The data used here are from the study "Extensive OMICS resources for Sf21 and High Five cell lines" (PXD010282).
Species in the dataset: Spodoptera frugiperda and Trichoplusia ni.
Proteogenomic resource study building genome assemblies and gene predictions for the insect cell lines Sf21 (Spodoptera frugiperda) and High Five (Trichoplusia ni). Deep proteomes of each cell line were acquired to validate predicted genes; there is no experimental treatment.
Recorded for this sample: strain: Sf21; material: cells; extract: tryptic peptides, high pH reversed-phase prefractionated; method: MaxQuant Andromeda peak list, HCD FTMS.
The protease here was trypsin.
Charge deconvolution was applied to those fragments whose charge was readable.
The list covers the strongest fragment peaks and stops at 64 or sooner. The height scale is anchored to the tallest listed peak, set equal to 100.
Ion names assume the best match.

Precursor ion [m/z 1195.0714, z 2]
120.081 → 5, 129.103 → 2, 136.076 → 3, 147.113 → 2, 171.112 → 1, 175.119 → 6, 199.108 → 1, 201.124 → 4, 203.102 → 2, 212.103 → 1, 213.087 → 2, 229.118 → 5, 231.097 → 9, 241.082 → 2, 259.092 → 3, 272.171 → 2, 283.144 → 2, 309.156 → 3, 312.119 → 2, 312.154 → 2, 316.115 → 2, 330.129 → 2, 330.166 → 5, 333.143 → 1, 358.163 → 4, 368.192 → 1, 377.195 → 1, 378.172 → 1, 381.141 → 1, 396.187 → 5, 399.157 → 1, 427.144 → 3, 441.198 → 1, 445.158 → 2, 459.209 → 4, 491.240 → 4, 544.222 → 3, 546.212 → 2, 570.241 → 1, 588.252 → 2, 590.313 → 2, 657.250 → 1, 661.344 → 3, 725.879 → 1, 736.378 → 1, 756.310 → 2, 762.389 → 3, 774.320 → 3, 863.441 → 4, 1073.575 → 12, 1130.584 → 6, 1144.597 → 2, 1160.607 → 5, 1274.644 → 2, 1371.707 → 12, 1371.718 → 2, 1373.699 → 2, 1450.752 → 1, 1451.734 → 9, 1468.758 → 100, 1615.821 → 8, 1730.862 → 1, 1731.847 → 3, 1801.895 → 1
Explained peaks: 1468.758 y14; 1371.707 y13; 1073.575 y10; 231.097 b2; 1451.734 y14-NH3; 1615.821 y15; 175.119 y1; 229.118 int. EV; 330.166 b3; 120.081 imm(F); 1160.607 y11; 396.187 int. PPNS; 201.124 int. EV-CO; 358.163 int. EVE; 863.441 y8; 459.209 b4; 491.240 y4; 762.389 y7; 661.344 y6; 774.320 b7; 259.092 int. EE; 309.156 int. PPN; 330.129 int. EEA; 445.158 int. EEAD; 588.252 b5; 241.082 int. EE-H2O; 590.313 y5; 213.087 b2-H2O; 316.115 int. EAD; 756.310 b7-H2O; 203.102 a2; 312.154 b3-H2O; 1274.644 y12; 312.119 int. EEA-H2O; 570.241 b5-H2O; 212.103 int. PN; 725.879 y14-H2O²⁺; 1730.862 y16; 1801.895 y17; 1450.752 y14-H2O; 441.198 b4-H2O; 377.195 y3; 171.112 int. AV
Leading candidate: TEVEEADFPPNSPLTTAVNAMR, 99%
Mods: none | Chemical formula: C102H161N27O37S | Error: +0.6 ppm | Intensity explained: 85% | Neutral mass: 2388.128 Da | Order not fixed by the main ion series: T1-E2, P13-L14, A20-M21